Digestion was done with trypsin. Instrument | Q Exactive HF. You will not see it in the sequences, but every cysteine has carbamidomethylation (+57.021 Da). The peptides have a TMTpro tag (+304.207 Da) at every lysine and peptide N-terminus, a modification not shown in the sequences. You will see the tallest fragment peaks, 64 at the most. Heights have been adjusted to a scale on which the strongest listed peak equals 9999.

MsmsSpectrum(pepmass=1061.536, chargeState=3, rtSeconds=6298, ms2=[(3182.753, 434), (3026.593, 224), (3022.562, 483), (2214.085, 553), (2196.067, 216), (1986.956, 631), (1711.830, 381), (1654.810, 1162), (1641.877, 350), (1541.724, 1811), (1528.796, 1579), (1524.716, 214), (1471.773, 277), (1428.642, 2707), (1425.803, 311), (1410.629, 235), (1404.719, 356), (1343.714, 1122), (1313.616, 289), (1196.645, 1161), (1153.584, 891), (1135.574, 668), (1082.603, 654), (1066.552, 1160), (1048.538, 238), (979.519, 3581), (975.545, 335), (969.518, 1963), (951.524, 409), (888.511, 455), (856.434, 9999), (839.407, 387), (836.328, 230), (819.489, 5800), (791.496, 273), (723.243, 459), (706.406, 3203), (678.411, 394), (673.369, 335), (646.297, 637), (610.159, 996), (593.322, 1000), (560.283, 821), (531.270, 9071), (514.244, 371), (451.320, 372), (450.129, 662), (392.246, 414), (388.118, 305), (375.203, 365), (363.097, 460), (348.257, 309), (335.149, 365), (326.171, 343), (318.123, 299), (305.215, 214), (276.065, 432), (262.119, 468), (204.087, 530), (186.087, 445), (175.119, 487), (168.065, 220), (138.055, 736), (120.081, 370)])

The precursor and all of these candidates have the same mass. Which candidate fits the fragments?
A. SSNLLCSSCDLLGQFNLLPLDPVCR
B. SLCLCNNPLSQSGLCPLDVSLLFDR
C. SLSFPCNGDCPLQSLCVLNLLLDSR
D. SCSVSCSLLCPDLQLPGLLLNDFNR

SSNLLCSSCDLLGQFNLLPLDPVCR, labeled A.

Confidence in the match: confident
Explained peaks:
120.081  Imm-F
175.119  y1+
186.087  GQ internal
262.119  FN internal
276.065  CD internal
305.215  tag ion
318.123  y2-NH3+
326.171  PLD internal
335.149  y2+
363.097  SCD internal
375.203  FNL internal
392.246  b1+
450.129  SSCD internal
514.244  y4-NH3+
531.270  y4+
593.322  b3+
646.297  y5+
678.411  a4+
706.406  b4+
791.496  a5+
819.489  b5+
839.407  y7-NH3+
856.434  y7+
951.524  a6+
969.518  y8+
979.519  b6+
1048.538  b7-H2O+
1066.552  b7+
1082.603  y9+
1135.574  b8-H2O+
1153.584  b8+
1196.645  y10+
1313.616  b9+
1343.714  y11+
1410.629  b10-H2O+
1428.642  b10+
1471.773  y12+
1528.796  y13+
1541.724  b11+
1641.877  y14+
1654.810  b12+
1711.830  b13+
1986.956  b15+
2196.067  b17-H2O+
2214.085  b17+